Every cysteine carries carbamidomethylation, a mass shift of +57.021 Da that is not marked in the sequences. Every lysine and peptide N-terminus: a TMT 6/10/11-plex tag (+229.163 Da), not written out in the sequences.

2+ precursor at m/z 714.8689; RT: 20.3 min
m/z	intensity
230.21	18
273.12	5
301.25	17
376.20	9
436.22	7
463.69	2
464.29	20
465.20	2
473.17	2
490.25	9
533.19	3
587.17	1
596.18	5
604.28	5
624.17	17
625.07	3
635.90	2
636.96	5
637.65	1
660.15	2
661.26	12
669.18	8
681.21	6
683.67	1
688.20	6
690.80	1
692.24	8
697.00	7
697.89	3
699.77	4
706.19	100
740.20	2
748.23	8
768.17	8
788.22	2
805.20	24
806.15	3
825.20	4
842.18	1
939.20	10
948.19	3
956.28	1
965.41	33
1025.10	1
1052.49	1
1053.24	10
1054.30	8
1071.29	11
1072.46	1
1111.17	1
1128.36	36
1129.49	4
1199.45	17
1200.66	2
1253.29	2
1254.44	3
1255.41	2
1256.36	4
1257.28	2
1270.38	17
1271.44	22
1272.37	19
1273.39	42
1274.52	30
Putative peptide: AYCGSGNNK - 0.99
Modifications: only the fixed ones; Chemical formula: C54[13C]8H99N15[15N]2O19S; Calculated mass: 1427.7233 Da; Precursor mass error: -0.0 ppm; Protein: 26S proteasome non-ATPase regulatory subunit 1 (Psmd1, Q3TXS7); Position in protein: 589-597; Species: Mus musculus; Measured neutral mass: 1427.723 Da; Cleavage: one end was not made by the enzyme
Annotated peaks: a1 273.12 | b1 301.25 | y1 376.20 | a2 436.22 | b2 464.29 | b2 iso1 465.20 | y2-NH3 473.17 | y2 490.25 | a3 596.18 | y3 604.28 | b3 624.17 | b3 iso1 625.07 | y4 661.26 | b4 681.21 | a5 740.20 | y5 748.23 | b5 768.17 | y6 805.20 | y6 iso1 806.15 | b6 825.20 | b7 939.20 | y7-NH3 948.19 | y7 965.41 | b8 1053.24 | b8 iso1 1054.30 | y8 1128.36 | y8 iso1 1129.49

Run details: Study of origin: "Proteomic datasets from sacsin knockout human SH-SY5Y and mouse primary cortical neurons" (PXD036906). Derived from Mus musculus. Protease used: trypsin. Fragmentation | CID. Expect fragment mass errors of up to 0.5 m/z.